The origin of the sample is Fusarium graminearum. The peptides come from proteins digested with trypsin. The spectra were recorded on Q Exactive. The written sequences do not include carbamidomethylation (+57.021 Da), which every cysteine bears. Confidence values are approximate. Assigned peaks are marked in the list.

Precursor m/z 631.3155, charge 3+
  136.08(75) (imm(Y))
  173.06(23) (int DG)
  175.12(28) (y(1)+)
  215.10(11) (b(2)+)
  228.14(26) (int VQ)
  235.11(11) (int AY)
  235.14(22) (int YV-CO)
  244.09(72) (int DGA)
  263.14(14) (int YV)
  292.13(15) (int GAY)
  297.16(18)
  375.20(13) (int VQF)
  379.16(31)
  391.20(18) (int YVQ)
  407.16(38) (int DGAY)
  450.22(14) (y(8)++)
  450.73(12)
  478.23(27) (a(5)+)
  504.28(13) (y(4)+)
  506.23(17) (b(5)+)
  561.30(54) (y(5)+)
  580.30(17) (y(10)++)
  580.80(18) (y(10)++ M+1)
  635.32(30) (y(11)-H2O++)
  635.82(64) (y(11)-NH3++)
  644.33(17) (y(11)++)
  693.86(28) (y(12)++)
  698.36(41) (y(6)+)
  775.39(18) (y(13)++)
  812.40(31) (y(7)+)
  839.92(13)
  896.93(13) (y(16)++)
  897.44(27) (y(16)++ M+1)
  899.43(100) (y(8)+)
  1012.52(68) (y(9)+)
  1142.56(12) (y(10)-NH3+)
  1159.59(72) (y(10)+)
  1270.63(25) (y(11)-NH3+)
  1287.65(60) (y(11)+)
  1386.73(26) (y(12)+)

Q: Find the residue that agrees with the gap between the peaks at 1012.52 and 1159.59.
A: The spacing of 147.07 matches phenylalanine (F), whose residue mass is 147.07.

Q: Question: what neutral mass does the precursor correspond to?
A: Applying (m/z − 1.00728) × 3 yields 1890.925 Da.

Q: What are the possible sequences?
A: VDGAYVQFLSNHGSLER (very high, 99%)